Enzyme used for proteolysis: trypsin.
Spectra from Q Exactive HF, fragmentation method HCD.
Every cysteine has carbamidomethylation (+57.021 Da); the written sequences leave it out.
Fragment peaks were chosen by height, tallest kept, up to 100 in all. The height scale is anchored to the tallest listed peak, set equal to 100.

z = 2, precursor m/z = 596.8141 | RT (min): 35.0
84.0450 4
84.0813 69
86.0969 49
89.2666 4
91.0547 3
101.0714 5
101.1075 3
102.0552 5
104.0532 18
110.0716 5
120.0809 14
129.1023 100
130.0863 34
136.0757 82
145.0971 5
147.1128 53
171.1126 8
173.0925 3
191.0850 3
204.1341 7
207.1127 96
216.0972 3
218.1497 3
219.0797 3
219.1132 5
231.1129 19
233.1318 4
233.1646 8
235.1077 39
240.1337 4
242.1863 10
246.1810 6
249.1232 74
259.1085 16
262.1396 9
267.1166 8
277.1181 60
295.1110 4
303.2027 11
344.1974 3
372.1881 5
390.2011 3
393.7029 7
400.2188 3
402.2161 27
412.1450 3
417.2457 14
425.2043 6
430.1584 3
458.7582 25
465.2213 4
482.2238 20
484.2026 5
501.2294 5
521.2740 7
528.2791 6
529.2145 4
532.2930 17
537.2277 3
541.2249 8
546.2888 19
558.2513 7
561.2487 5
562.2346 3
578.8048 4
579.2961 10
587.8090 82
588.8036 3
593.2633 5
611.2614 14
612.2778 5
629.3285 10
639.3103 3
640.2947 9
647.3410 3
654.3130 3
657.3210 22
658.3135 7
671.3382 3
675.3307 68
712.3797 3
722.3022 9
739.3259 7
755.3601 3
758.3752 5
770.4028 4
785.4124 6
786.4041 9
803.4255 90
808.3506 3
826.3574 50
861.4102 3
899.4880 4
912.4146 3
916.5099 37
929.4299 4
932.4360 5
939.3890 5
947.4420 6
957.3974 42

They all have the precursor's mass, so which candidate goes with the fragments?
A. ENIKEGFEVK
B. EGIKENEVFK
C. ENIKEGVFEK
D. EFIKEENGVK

Best fit: D

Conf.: near certain
Assigned peaks:
y(1): 147.1128
y(2): 246.1810
y(3): 303.2027
y(4): 417.2457
y(5): 546.2888
y(6): 675.3307
y(7): 803.4255
y(7)²⁺: 402.2161
y(8): 916.5099
y(8)²⁺: 458.7582
y(9)²⁺: 532.2930
b(2): 277.1181
b(3): 390.2011
b(5): 647.3410
b(8): 947.4420
y(1)-H2O: 129.1023
y(1)-NH3: 130.0863
y(4)-NH3: 400.2188
y(5)-H2O: 528.2791
y(6)-H2O: 657.3210
y(7)-H2O: 785.4124
y(7)-NH3: 786.4041
y(7)-NH3²⁺: 393.7029
y(8)-NH3: 899.4880
b(2)-H2O: 259.1085
b(3)-H2O: 372.1881
b(5)-H2O: 629.3285
b(6)-H2O: 758.3752
b(8)-H2O: 929.4299
b(8)-H2O²⁺: 465.2213
a(1): 102.0552
a(2): 249.1232
prec-H2O²⁺: 587.8090
internal IK: 242.1863
internal EENG: 430.1584
internal KEEN: 501.2294
E-H2O immonium: 84.0450
K-NH3 immonium: 84.0813
L/I immonium: 86.0969
K immonium: 101.1075
F immonium: 120.0809
Likely also present: AYMSQEGYDK, charge 2, m/z 596.25; its peaks: b(2) 235.1077, y(2) 262.1396, y(3) 425.2043, y(4) 482.2238, y(6) 739.3259, y(7) 826.3574, y(8) 957.3974